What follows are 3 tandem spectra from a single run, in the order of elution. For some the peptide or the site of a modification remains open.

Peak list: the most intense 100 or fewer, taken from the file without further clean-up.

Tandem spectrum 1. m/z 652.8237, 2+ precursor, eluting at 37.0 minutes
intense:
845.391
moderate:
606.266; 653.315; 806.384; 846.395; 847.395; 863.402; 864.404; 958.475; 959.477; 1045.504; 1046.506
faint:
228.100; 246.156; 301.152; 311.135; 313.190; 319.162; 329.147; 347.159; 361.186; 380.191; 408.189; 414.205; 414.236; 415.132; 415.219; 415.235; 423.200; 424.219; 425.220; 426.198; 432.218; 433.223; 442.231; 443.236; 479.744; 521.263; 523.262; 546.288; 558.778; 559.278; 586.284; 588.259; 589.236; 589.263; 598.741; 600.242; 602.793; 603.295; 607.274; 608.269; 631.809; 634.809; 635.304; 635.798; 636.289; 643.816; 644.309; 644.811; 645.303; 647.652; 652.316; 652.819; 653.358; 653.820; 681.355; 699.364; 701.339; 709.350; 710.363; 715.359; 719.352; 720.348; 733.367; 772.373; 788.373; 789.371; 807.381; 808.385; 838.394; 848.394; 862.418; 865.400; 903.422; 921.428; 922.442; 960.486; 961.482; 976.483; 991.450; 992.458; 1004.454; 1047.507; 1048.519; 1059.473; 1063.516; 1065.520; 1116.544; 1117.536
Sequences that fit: {"TSAS[-18.0106]IGSLC[+71.0371]ADAR": 0.45, "TSASIGS[-18.0106]LC[+71.0371]ADAR": 0.30, "none of these": 0.25}
Identified fragments (first sequence): 228.100 -> SAS[-18.0106] internal, 246.156 -> y2+, 301.152 -> a4+, 311.135 -> b4-H2O+, 329.147 -> b4+, 361.186 -> y3+, 414.205 -> y4-H2O+, 414.236 -> a5+, 423.200 -> y8-H2O++, 424.219 -> b5-H2O+, 425.220 -> b5-H2O+ isotope, 432.218 -> y4+, 433.223 -> y4+ isotope, 442.231 -> b5+, 443.236 -> b5+ isotope, 479.744 -> y9-H2O++, 523.262 -> y10++, 558.778 -> y11++, 559.278 -> y11++ isotope, 586.284 -> b7+, 588.259 -> y5-H2O+, 589.236 -> y5-NH3+, 589.263 -> y5-H2O+ isotope, 606.266 -> y5+, 607.274 -> y5+ isotope, 643.816 -> parent-H2O++, 644.309 -> parent-NH3++, 644.811 -> parent-NH3++ isotope, 652.819 -> parent++, 653.315 -> parent++ isotope, 653.820 -> parent++ 2nd isotope, 681.355 -> b8-H2O+, 699.364 -> b8+, 701.339 -> y6-H2O+, 719.352 -> y6+, 788.373 -> y7-H2O+, 789.371 -> y7-H2O+ isotope, 806.384 -> y7+, 807.381 -> y7+ isotope, 808.385 -> y7+ 2nd isotope, 845.391 -> y8-H2O+, 846.395 -> y8-H2O+ isotope, 847.395 -> y8-H2O+ 2nd isotope, 848.394 -> y8-H2O+ 3rd isotope, 863.402 -> y8+, 864.404 -> y8+ isotope, 865.400 -> y8+ 2nd isotope, 958.475 -> y9-H2O+, 959.477 -> y9-H2O+ isotope, 960.486 -> y9-H2O+ 2nd isotope, 961.482 -> y9-H2O+ 3rd isotope, 976.483 -> y9+, 1045.504 -> y10+, 1046.506 -> y10+ isotope, 1047.507 -> y10+ 2nd isotope, 1048.519 -> y10+ 3rd isotope, 1059.473 -> b11+, 1116.544 -> y11+

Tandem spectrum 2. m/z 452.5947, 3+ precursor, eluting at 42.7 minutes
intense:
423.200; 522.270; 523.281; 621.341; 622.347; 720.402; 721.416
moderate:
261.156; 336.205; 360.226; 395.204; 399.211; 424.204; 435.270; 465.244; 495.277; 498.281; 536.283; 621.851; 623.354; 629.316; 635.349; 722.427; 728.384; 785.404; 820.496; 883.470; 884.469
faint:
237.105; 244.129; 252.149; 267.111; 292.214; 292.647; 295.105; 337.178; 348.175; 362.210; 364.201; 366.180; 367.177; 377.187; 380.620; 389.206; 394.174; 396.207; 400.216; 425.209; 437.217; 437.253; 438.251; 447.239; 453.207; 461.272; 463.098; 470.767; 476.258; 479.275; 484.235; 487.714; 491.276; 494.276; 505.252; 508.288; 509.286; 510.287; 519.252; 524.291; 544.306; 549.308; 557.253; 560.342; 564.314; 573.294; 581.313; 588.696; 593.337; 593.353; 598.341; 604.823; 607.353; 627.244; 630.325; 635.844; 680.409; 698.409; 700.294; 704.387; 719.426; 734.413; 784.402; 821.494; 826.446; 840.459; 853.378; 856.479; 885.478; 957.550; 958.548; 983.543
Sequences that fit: {"IGVEHVVVYVNK": 0.99}
Formula: C63H102N16O17; Precursor error: +1.0 ppm; Matched intensity: 46%; Residues whose order the peaks leave open: V3-E4, N11-K12
Identified fragments: 244.129 -> y2-NH3+, 261.156 -> y2+, 336.205 -> HVV internal, 360.226 -> y3+, 423.200 -> GVEH internal, 424.204 -> GVEH internal isotope, 425.209 -> GVEH internal 2nd isotope, 435.270 -> HVVV internal, 461.272 -> VVVY internal, 465.244 -> VEHV internal, 470.767 -> y8-NH3++, 479.275 -> y8++, 508.288 -> a5+, 509.286 -> a5+ isotope, 523.281 -> y4+, 536.283 -> b5+, 593.337 -> y10++, 607.353 -> a6+, 621.851 -> y11++, 622.347 -> y5+, 623.354 -> y5+ isotope, 635.349 -> b6+, 704.387 -> y6-NH3+, 721.416 -> y6+, 734.413 -> b7+, 820.496 -> y7+, 821.494 -> y7+ isotope, 957.550 -> y8+, 958.548 -> y8+ isotope

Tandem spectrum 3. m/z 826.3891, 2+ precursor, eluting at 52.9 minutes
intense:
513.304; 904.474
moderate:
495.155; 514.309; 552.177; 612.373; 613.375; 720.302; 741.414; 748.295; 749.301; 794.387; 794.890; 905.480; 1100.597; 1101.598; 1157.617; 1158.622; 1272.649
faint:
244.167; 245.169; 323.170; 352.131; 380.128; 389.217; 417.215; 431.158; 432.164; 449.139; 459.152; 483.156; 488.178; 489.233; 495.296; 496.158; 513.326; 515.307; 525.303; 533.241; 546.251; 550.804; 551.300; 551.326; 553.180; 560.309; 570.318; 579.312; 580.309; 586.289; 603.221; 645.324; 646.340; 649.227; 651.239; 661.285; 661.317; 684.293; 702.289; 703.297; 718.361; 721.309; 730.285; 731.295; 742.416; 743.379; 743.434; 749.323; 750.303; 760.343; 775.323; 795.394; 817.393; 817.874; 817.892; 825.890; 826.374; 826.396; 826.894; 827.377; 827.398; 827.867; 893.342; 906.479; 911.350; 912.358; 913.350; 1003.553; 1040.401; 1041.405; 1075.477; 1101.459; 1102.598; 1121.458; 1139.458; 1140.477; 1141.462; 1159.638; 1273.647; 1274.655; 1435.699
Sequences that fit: {"[+27.9949]-GMYDGPVYEVPATPK": 0.90}
Formula: C75H110N16O24S; Precursor error: +2.2 ppm; Matched intensity: 75%; Residues whose order the peaks leave open: G1-M2, P11-T13, P14-K15
Identified fragments: 244.167 -> y2+, 352.131 -> a3+, 380.128 -> b3+, 417.215 -> GPVY internal, 489.233 -> PVYE internal, 495.155 -> b4+, 495.296 -> y5-H2O+, 496.158 -> b4+ isotope, 513.304 -> y5+, 514.309 -> y5+ isotope, 550.804 -> y10++, 551.300 -> y10++ isotope, 552.177 -> b5+, 553.180 -> b5+ isotope, 570.318 -> y11-H2O++, 579.312 -> y11++, 612.373 -> y6+, 613.375 -> y6+ isotope, 649.227 -> b6+, 718.361 -> y13++, 720.302 -> a7+, 721.309 -> a7+ isotope, 730.285 -> b7-H2O+, 731.295 -> b7-H2O+ isotope, 741.414 -> y7+, 742.416 -> y7+ isotope, 748.295 -> b7+, 749.301 -> b7+ isotope, 750.303 -> b7+ 2nd isotope, 817.393 -> parent-H2O++, 817.874 -> parent-NH3++, 817.892 -> parent-H2O++ isotope, 893.342 -> b8-H2O+, 904.474 -> y8+, 905.480 -> y8+ isotope, 906.479 -> y8+ 2nd isotope, 911.350 -> b8+, 912.358 -> b8+ isotope, 1003.553 -> y9+, 1040.401 -> b9+, 1041.405 -> b9+ isotope, 1100.597 -> y10+, 1101.598 -> y10+ isotope, 1102.598 -> y10+ 2nd isotope, 1121.458 -> b10-H2O+, 1139.458 -> b10+, 1157.617 -> y11+, 1158.622 -> y11+ isotope, 1272.649 -> y12+, 1273.647 -> y12+ isotope, 1274.655 -> y12+ 2nd isotope, 1435.699 -> y13+

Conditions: This one is from Homo sapiens. Experimental condition: material: cerebral cortex; clinical group: chronic traumatic encephalopathy; extract: sarkosyl-insoluble fraction. The protein sample was treated with trypsin for digestion. The instrument was timsTOF Pro.